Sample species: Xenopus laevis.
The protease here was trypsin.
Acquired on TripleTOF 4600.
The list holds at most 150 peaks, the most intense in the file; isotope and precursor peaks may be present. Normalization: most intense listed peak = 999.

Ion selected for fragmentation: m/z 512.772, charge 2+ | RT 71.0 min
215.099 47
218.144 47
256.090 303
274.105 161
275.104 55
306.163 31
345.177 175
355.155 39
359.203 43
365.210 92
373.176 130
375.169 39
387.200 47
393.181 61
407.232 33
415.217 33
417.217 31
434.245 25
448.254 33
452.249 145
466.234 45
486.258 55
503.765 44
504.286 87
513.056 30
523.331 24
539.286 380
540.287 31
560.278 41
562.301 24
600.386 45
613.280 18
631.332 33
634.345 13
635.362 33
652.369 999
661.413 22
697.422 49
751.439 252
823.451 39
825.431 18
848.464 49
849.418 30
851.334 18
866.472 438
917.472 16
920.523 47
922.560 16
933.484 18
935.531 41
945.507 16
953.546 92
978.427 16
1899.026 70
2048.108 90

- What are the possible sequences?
  ASDVISSFAK, probability 0.99

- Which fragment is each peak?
  652.37,y6
866.47,y8
539.29,y5
751.44,y7
345.18,a4
274.11,b3
452.25,y4
373.18,b4
393.18,internal SSFA
486.26,b5
848.46,y8-H2O
503.77,precursor-H2O++
540.29,y5 iso1
434.25,y4-H2O

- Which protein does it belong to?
  ATP synthase peripheral stalk subunit OSCP, mitochondrial (LOC414601, Q6NTS9), residues 135 to 144; number of other genes with the same peptide: 1.

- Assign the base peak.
  m/z 652.369 = y6; the last 6 residues (ISSFAK), charge 1+.

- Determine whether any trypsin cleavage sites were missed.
  No missed sites.

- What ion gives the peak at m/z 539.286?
  That peak, m/z 539.286, is y5: the last 5 residues (SSFAK), charge 1+.